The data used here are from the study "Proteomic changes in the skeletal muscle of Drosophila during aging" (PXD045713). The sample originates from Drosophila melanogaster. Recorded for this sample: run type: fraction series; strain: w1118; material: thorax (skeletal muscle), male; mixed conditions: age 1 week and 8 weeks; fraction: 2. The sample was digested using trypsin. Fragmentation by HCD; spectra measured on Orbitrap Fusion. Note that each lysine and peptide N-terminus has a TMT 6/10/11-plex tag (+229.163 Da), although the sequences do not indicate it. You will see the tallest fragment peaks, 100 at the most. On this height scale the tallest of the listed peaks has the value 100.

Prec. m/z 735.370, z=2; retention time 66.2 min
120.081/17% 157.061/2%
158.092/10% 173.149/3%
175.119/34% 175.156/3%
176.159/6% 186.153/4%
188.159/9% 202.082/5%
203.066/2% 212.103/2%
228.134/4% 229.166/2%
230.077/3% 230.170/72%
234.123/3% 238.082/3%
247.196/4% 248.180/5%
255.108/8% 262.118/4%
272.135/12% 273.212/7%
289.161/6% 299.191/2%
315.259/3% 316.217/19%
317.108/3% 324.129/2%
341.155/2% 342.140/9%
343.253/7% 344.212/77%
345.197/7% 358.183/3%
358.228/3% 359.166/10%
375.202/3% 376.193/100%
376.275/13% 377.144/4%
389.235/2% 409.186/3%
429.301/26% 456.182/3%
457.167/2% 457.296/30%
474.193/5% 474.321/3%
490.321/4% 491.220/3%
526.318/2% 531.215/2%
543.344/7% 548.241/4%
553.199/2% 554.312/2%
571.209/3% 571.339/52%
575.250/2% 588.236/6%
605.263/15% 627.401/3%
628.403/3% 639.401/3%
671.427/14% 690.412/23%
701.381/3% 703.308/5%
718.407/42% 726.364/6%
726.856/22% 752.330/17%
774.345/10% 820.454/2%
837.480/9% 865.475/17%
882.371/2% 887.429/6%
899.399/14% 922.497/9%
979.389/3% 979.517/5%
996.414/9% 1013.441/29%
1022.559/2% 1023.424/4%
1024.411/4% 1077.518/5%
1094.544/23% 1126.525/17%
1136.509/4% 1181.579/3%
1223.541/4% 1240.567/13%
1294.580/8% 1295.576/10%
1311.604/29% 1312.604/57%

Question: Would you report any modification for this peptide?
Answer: The answer is no.

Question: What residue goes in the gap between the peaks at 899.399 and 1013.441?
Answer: The gap is 114.042, which matches asparagine (N), residue mass 114.043.

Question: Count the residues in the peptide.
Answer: Residue count: 11.

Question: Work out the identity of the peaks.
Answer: imm(F) (120.081); y1-NH3 (158.092); y1 (175.119); int. SN (202.082); int. DS (203.066); int. IN (228.134); int. GGD (230.077); tag ion (230.170); int. NF-CO (234.123); int. NF (262.118); y2-NH3 (272.135); y2 (289.161); a1 (316.217); int. DSN (317.108); b1 (344.212); y3-H2O (358.183); y3-NH3 (359.166); int. INF (375.202); y3 (376.193); int. FGGD (377.144); int. NFF (409.186); a2 (429.301); b2 (457.296); y4-NH3 (474.193); y4 (491.220); y5-NH3 (531.215); a3 (543.344); y5 (548.241); b3-NH3 (554.312); b3 (571.339); y6-NH3 (588.236); y6 (605.263); a4 (690.412); b4-NH3 (701.381); b4 (718.407); precursor-H2O++ (726.364); precursor-NH3++ (726.856); y7 (752.330); a5 (837.480); b5 (865.475); y8-NH3 (882.371); y8 (899.399); b6 (922.497); b7 (979.517); y9-NH3 (996.414); y9 (1013.441); b8-NH3 (1077.518); b8 (1094.544); y10 (1126.525); b9 (1181.579)

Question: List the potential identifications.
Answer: NINFFGGDSNR (99%)

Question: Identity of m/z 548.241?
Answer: The peak at m/z 548.241 belongs to y5, i.e. the last 5 residues (GDSNR), charge 1+.

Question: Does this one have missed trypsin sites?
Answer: Zero.

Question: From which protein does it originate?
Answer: IP13005p (CG10339, Q4V510), residues 225 to 235 (not unique: other genes encoding it, 1).

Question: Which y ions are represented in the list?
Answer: y1, y2, y3, y4, y5, y6, y7, y8, y9 and y10.